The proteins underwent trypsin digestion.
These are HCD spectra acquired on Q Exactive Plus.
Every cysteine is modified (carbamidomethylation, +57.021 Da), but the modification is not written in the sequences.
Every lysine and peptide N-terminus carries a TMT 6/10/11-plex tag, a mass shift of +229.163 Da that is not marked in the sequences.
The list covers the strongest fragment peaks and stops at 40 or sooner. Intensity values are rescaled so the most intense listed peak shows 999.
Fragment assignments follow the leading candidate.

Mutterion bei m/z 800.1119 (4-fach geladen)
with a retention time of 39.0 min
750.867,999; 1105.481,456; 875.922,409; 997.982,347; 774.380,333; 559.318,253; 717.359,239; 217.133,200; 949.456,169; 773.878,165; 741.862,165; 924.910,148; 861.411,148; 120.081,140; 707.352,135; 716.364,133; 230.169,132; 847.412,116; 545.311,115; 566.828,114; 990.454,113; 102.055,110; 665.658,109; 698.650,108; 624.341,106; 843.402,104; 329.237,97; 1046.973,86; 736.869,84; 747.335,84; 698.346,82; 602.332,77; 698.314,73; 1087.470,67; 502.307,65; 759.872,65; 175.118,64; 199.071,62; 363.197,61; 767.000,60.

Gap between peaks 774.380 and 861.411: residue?
The gap amounts to 87.031; the matching residue is serine (S) at residue mass 87.032.

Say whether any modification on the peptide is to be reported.
Yes. Reportable: phosphorylation on S15.

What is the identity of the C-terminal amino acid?
R = arginine.

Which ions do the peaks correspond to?
y1 175.118 | y3 363.197 | y5 559.318 | y7²⁺ 502.307 | y8²⁺ 566.828 | y9²⁺ 624.341 | y14²⁺ 924.910 | y16²⁺ 1046.973 | y16³⁺ 698.314 | b1 329.237 | b3 545.311 | b4 602.332 | b5 717.359 | b6 774.380 | b7 861.411 | b8 990.454 | b9 1105.481 | y11-H3PO4²⁺ 716.364 | y12-H3PO4²⁺ 773.878 | y13-H3PO4²⁺ 847.412 | y14-H3PO4²⁺ 875.922 | y15-H3PO4²⁺ 949.456 | y16-H3PO4²⁺ 997.982 | b7-H2O 843.402 | b9-H2O 1087.470 | Imm-E 102.055 | Imm-F 120.081 | whole tag 230.169 | y16³⁺+i 698.650

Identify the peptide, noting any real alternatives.
1) VSEGDGSEDPFGFDS[Phospho]DDESKPVTSR: confident, 99%

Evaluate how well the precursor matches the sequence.
The error is +1.8 ppm, given a calculated m/z of 800.1105.